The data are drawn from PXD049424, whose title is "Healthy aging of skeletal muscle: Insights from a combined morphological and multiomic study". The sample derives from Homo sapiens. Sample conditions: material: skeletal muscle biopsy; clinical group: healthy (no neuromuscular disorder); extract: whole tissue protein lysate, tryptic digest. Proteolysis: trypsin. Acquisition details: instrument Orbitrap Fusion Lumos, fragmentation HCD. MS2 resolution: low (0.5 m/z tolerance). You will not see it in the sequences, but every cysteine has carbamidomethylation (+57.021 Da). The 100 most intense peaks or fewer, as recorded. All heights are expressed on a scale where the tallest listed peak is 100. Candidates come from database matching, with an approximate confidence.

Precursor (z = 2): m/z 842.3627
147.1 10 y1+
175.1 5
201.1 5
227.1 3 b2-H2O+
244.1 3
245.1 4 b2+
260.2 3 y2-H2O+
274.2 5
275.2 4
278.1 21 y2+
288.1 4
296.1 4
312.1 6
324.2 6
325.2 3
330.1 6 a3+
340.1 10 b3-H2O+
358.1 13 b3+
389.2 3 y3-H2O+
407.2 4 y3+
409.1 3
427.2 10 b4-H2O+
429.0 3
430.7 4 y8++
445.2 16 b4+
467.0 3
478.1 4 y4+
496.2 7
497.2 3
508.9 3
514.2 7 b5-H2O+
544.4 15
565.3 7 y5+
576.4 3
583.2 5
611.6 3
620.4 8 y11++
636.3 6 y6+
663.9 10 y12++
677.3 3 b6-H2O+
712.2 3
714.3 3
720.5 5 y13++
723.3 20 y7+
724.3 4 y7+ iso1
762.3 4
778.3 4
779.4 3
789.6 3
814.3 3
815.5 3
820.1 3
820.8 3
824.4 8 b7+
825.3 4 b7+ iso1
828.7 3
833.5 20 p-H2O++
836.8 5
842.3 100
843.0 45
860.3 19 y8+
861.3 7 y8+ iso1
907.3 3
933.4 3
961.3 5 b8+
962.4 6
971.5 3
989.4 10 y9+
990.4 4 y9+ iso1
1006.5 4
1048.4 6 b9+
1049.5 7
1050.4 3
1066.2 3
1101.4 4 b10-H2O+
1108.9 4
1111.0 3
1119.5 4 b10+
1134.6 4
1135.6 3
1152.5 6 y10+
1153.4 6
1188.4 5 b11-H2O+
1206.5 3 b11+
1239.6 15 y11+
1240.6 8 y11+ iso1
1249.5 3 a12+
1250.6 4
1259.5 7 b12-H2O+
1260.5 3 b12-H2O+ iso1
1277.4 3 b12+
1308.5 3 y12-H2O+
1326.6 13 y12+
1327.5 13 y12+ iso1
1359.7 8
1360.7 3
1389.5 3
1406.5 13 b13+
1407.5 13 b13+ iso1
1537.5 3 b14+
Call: [Formyl]-ESLSSYEHSASAEMK [highly likely]
Chemical formula: C69H106N18O29S
Theoretical neutral mass: 1682.7094 Da
Share of listed intensity explained: 53%
Bonds covered: 13 of 14
Protein: Titin (TTN, Q8WZ42)
Position in protein: 33450-33464
Protein's organism: Homo sapiens
Precursor neutral mass: 1682.711 Da